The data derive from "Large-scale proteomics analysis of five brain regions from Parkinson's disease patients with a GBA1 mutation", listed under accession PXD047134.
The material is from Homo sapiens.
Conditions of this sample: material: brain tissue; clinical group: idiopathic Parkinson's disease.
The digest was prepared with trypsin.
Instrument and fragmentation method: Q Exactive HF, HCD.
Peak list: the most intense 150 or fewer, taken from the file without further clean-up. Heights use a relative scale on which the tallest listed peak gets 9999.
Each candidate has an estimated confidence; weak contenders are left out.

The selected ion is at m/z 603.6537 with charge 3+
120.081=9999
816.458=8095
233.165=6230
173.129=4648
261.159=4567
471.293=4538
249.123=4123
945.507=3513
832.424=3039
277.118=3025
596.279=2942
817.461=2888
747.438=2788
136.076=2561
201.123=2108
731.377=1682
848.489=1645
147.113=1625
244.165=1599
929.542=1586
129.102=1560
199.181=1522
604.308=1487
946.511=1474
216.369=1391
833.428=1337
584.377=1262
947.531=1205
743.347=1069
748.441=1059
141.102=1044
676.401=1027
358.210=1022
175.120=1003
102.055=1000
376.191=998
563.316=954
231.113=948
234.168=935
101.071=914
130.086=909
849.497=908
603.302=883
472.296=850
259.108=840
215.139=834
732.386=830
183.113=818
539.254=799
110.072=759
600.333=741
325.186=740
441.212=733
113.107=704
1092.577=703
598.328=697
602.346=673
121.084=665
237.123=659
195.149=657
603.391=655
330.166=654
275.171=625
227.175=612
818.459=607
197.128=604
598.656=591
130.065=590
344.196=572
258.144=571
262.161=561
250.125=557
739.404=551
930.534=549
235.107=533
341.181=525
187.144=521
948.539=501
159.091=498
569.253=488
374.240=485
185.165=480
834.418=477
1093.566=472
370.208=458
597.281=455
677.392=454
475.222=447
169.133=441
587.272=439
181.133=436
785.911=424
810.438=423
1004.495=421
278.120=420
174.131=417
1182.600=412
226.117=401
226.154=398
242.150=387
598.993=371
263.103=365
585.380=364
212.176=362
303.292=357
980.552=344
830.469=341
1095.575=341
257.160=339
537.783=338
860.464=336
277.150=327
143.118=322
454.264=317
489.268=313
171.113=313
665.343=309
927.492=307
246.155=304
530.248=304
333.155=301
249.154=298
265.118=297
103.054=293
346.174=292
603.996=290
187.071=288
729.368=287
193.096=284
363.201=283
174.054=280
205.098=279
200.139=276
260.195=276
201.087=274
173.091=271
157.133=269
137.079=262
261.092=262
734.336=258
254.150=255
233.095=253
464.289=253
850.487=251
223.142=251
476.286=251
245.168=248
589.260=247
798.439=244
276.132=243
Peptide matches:
  SLEAEGFQVTYLPVQK | almost certain, 99%
Formula: C83H129N19O26
Calculated monoisotopic mass: 1807.9356 Da
Error: +2.0 ppm
Intensity explained: 33%
Bond coverage: 12 of 15
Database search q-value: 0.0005
Source protein: Cysteine desulfurase (NFS1, Q9Y697)
Location: 165-180
Protein's organism: Homo sapiens
Neutral mass: 1807.939 Da
Assigned peaks:
m/z 101.071: imm. Q
m/z 102.055: imm. E
m/z 120.081: imm. F
m/z 121.084: imm. F isotope
m/z 129.102: y1-H2O
m/z 130.086: y1-NH3
m/z 136.076: imm. Y
m/z 137.079: imm. Y isotope
m/z 147.113: y1
m/z 173.129: a2
m/z 174.131: a2 isotope
m/z 183.113: b2-H2O
m/z 201.123: b2
m/z 257.160: y2-H2O
m/z 258.144: y2-NH3
m/z 275.171: y2
m/z 325.186: int. PVQ
m/z 330.166: b3
m/z 333.155: int. GFQ
m/z 374.240: y3
m/z 454.264: y4-NH3
m/z 471.293: y4
m/z 472.296: y4 isotope
m/z 530.248: b5
m/z 569.253: b6-H2O
m/z 584.377: y5
m/z 585.380: y5 isotope
m/z 587.272: b6
m/z 734.336: b7
m/z 747.438: y6
m/z 748.441: y6 isotope
m/z 848.489: y7
m/z 849.497: y7 isotope
m/z 929.542: y8-H2O
Likely also present: LFLTMEINPK, 2+, precursor 603.33. Ions: y2 244.165, b2 261.159, y3 358.210, y5 600.333, y6 731.377, y7 832.424, y8 945.507, y9 1092.577